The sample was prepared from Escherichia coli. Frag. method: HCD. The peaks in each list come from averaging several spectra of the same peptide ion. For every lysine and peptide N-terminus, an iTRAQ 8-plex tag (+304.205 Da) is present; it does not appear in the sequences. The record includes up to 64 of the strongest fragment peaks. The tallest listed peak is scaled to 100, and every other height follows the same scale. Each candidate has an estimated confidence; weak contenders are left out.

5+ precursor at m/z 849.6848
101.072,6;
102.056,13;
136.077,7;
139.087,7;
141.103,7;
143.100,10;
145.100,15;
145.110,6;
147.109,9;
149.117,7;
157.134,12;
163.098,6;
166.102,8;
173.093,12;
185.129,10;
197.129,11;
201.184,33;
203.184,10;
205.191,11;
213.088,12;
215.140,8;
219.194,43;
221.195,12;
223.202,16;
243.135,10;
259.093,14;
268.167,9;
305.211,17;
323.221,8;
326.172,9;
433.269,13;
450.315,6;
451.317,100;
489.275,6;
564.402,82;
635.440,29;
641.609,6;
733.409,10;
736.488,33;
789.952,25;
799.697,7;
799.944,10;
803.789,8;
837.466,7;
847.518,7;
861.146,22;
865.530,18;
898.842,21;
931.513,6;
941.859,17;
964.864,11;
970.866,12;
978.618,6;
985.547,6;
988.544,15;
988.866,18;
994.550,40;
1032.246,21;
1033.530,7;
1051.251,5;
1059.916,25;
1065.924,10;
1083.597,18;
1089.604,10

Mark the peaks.
451.317 is y1 +K, 564.402 is y2 +L, 635.440 is y3 +A, 736.488 is y4 +T, 865.530 is y5 +E, 978.618 is y6 +L, 433.269 is b1 +Q, 733.409 is b8^2, 789.952 is b9^2 +L, 931.513 is b12^2 +PAD, 803.789 is b14^3 +DK, 837.466 is b15^3 +T, 861.146 is b16^3 +A, 898.842 is b17^3 +I, 941.859 is b18^3 +E, 970.866 is b19^3 +S, 994.550 is b20^3 +A, 1032.246 is b21^3 +L, 1065.924 is b22^3 +T, 1089.604 is b23^3 +A, 847.518 is y5-H2O, 145.100 is TA-CO internal, 157.134 is AI-CO internal, 173.093 is TA internal, 185.129 is AI internal, 197.129 is LT-H2O internal, 215.140 is LT internal, 243.135 is IE internal, 259.093 is EE internal, 101.072 is imm Q, 102.056 is imm E, 305.211 is tag ion

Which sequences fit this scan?
QVEEAGDKLPADDKTAIESALTALETALK
Confidence: secure

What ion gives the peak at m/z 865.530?
At m/z 865.530: y5, corresponding to the last 5 residues (ETALK), charge 1+.

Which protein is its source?
Chaperone protein DnaK (dnaK, P0A6Y8), residues 549 to 577.

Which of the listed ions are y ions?
y1, y2, y3, y4, y5 and y6.